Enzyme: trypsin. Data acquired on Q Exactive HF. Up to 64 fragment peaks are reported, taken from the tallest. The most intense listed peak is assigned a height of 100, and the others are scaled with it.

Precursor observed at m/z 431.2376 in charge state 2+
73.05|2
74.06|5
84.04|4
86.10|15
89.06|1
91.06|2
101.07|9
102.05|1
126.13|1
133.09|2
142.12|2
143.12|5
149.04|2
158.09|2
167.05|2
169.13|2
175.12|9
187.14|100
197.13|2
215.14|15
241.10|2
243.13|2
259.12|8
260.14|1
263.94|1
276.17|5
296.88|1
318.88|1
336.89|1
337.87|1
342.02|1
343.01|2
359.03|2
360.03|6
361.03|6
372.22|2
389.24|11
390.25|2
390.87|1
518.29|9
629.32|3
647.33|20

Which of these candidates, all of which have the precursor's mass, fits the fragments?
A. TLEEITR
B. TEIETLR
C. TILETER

A (TLEEITR). b and y ions matched to peaks: 5 for A, 2 for B and 3 for C.

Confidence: 99%
Annotated peaks:
mz,ion
175.12,y1
276.17,y2
518.29,y4
647.33,y5
215.14,b2
158.09,y1-NH3
372.22,y3-NH3
629.32,y5-H2O
197.13,b2-H2O
74.06,a1
187.14,a2
243.13,internal-LE
84.04,immonium E-H2O
86.10,immonium L/I
102.05,immonium E